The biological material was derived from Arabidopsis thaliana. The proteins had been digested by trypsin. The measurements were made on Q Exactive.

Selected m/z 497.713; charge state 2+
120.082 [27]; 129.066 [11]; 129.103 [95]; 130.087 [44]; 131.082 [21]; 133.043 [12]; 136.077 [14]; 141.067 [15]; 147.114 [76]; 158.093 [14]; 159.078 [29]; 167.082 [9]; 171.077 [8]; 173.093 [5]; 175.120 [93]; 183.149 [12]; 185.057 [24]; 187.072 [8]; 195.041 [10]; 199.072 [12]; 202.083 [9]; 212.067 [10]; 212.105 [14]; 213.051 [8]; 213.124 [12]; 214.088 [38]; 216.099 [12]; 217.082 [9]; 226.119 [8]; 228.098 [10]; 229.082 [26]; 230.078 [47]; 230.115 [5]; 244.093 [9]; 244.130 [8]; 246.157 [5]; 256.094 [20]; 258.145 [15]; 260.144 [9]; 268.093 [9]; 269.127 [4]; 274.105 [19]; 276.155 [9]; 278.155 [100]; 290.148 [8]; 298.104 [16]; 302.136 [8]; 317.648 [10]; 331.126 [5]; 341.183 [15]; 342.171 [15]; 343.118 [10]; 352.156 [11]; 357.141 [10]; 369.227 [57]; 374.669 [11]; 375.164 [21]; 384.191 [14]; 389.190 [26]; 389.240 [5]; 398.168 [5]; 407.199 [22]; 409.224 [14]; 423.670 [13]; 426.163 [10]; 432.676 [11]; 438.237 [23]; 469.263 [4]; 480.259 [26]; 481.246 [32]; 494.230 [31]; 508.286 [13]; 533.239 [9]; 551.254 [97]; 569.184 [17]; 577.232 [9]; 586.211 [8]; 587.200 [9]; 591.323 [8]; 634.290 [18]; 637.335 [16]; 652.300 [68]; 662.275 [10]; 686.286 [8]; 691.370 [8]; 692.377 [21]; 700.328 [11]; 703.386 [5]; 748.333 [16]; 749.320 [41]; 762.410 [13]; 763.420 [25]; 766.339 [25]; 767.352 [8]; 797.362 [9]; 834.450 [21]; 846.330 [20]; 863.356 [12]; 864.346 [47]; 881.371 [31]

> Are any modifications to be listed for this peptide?
Yes. Reportable: acetylation on the N-terminus.

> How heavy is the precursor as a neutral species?
In daltons, 993.411, from (m/z − 1.00728) × 2.

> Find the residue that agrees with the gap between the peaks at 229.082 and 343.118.
The gap is 114.036, which matches asparagine (N), residue mass 114.043.

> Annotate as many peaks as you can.
y1: 147.114
y2: 278.155
y3: 407.199
y4: 494.230
y5: 551.254
y6: 652.300
y7: 766.339
y8: 881.371
b2: 229.082
b3: 343.118
y1-H2O: 129.103
y1-NH3: 130.087
y2-H2O: 260.144
y3-H2O: 389.190
y5-H2O: 533.239
y6-H2O: 634.290
y6-H2O^2: 317.648
y7-H2O: 748.333
y7-NH3: 749.320
y7-H2O^2: 374.669
y7-NH3^2: 375.164
y8-H2O: 863.356
y8-NH3: 864.346
y8-NH3^2: 432.676
b4-H2O: 426.163
int GSE-H2O: 256.094
int GSE: 274.105
int DNT: 331.126

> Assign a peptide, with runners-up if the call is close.
(ac)-ADNTGSEMK
P(correct): 99%
Runners-up: -

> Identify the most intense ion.
The signal at m/z 278.155 corresponds to y2, namely the last 2 residues (MK), charge 1+.

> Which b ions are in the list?
b2 and b3.

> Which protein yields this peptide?
Putative GDP-L-fucose synthase 2 (GER2, Q9LMU0), residues 2 to 10.